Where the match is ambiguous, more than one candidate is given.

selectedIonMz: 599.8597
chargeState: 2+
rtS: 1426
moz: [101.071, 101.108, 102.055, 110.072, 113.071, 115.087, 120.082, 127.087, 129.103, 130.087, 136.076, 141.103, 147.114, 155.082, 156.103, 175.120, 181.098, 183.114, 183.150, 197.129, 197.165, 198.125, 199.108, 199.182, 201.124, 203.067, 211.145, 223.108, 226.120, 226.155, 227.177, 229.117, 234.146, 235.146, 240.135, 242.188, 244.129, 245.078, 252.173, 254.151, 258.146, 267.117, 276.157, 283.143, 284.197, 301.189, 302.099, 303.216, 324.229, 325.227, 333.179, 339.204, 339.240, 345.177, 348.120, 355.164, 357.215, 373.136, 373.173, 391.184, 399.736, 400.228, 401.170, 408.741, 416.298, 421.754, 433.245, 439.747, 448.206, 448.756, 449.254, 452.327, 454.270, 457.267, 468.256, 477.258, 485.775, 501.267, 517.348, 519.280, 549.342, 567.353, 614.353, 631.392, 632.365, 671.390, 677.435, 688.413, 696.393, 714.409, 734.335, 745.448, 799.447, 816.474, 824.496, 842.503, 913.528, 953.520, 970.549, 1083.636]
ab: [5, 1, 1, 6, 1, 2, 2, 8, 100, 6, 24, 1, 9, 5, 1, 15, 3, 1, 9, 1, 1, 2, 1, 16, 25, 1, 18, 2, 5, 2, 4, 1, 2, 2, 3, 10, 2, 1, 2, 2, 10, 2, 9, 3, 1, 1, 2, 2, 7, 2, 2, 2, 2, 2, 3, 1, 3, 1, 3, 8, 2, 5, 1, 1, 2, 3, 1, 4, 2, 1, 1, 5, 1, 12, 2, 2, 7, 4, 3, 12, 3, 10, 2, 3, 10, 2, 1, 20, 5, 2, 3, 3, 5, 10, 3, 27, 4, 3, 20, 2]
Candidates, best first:
#1 DIKPIIKDEK (confident)
PTMs: none
Calculated monoisotopic mass: 1197.6969 Da
Precursor mass error: +6.6 ppm
Share of listed intensity explained: 47%
Backbone bonds with an ion: 8 of 9
Protein match: Scaffold attachment factor B2 (SAFB2, Q14151)
Taxon: Homo sapiens
Measured neutral mass: 1197.705 Da
Order taken from the database: D1-I2
Marked peaks:
147.114	y1
276.157	y2
391.184	y3
519.280	y4
632.365	y5
745.448	y6
842.503	y7
421.754	y7(2+)
229.117	b2
357.215	b3
454.270	b4
567.353	b5
129.103	y1-H2O
130.087	y1-NH3
258.146	y2-H2O
373.173	y3-H2O
501.267	y4-H2O
614.353	y5-H2O
824.496	y7-H2O
339.204	b3-H2O
549.342	b5-H2O
201.124	a2
324.229	internal-PII
339.240	internal-IKP
452.327	internal-IKPI
696.393	internal-PIIKDE
101.108	imm K
102.055	imm E

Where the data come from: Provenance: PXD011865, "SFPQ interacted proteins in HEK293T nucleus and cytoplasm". Species sampled: Homo sapiens. Digestion: trypsin. Acquired on LTQ Orbitrap Elite with HCD.